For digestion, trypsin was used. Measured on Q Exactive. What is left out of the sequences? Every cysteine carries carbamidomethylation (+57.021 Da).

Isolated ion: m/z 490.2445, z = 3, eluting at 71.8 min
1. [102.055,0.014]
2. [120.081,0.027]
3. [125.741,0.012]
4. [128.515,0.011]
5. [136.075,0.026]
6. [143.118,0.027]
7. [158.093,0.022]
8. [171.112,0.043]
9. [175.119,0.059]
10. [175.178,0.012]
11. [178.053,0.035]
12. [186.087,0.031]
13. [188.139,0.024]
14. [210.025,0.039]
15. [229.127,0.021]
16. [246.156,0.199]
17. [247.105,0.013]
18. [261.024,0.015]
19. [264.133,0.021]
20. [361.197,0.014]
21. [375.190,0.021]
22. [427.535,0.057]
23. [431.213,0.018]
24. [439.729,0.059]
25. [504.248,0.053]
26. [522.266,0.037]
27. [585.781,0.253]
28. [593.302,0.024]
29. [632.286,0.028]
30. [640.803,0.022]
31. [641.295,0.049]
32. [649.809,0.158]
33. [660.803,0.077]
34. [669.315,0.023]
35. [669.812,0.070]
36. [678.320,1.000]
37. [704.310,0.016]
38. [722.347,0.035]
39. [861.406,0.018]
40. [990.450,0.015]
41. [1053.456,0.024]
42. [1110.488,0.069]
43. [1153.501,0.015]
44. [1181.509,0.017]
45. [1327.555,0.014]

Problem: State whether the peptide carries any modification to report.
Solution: No, there is none to report.

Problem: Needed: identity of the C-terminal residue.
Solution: Residue: arginine (R).

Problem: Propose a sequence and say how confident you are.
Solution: LGQYEREAFEAR [99%]

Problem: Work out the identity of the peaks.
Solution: imm(E) at 102.055 | imm(F) at 120.081 | imm(Y) at 136.075 | a2 at 143.118 | y1-NH3 at 158.093 | b2 at 171.112 | y1 at 175.119 | internal GQ at 186.087 | y2-NH3 at 229.127 | y2 at 246.156 | y7-NH3^2 at 431.213 | y7^2 at 439.729 | y8^2 at 504.248 | y4 at 522.266 | y9^2 at 585.781 | y5 at 593.302 | y10-H2O^2 at 640.803 | y10-NH3^2 at 641.295 | y10^2 at 649.809 | y11-H2O^2 at 669.315 | y11-NH3^2 at 669.812 | y11^2 at 678.320 | y6 at 722.347